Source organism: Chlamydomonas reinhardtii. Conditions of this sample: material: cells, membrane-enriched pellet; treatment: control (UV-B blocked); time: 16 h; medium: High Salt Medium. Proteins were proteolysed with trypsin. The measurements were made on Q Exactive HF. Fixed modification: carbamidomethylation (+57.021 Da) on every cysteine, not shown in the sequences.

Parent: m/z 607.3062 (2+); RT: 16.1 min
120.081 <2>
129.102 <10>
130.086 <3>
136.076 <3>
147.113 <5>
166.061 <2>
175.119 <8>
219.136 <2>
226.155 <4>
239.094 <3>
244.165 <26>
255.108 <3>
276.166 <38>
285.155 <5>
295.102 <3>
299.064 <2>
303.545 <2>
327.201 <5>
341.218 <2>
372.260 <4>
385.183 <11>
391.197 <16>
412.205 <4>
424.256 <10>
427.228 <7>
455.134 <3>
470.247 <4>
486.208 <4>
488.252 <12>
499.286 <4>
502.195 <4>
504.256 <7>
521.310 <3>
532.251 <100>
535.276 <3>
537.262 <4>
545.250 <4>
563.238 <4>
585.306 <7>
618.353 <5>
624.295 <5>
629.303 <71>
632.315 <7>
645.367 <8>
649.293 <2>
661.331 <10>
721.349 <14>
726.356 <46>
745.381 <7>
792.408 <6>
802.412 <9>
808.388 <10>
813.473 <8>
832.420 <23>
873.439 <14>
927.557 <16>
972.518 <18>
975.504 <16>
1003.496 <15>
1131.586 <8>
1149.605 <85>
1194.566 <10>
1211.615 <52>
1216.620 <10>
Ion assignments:
- 532.25: b4
- 629.30: b5
- 726.36: b6
- 391.20: y3
- 1003.50: b9-CH4SO
- 488.25: y4
- 385.18: b3
- 129.10: y1-H2O
- 424.26: y4-CH4SO
- 585.31: y5
- 504.26: a4
- 147.11: y1
- 327.20: y3-CH4SO
- 412.21: b7^2
- 521.31: y5-CH4SO
- 130.09: y1-NH3
- 120.08: imm. F
Peptide: (ac)-ADRFPPPPM(ox)K, 99%
Modifications: acetylation on the N-terminus and oxidation on M9 | Chemical formula: C55H84N14O15S | Monoisotopic mass: 1212.5961 Da | Error: +1.4 ppm | Share of listed intensity explained: 40% | Backbone bonds with an ion: 6 of 9 | From protein: NADH dehydrogenase [ubiquinone] 1 beta subcomplex subunit 7 (CHLRE_06g278188v5, Q6UKY7) | Position in protein: 2-11 | Neutral mass: 1212.598 Da | Order taken from the database: A1-R3, P8-M9